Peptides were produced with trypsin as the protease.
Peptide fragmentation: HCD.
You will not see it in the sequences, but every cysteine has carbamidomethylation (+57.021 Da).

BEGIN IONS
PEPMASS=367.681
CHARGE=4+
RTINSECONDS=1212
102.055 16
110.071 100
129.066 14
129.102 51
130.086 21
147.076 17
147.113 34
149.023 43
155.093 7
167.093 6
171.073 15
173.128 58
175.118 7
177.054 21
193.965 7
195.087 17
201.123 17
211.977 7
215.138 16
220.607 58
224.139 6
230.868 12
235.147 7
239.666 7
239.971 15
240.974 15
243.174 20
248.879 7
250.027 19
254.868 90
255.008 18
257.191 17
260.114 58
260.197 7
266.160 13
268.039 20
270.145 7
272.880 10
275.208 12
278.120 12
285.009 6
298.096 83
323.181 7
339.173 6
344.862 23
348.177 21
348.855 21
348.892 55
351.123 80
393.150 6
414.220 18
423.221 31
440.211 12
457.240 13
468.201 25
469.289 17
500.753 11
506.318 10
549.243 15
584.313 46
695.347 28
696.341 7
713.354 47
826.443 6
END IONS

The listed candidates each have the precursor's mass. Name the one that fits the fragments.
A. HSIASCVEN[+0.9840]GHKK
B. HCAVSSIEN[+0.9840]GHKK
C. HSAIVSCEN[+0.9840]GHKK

HCAVSSIEN[+0.9840]GHKK, option B.

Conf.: 0.99
Identified fragments:
Imm-H 110.071
b2 298.096
b3-H2O 351.123
y1-H2O 129.102
y6 713.354
y5 584.313
y1 147.113
y6-H2O 695.347
b4 468.201
y1-NH3 130.086
y6-H2O++ 348.177
y4 469.289
Imm-E 102.055
y8++ 457.240
y2 275.208
b5++ 278.120
y9++ 500.753
y4++ 235.147
int. GHK 323.181
y7 826.443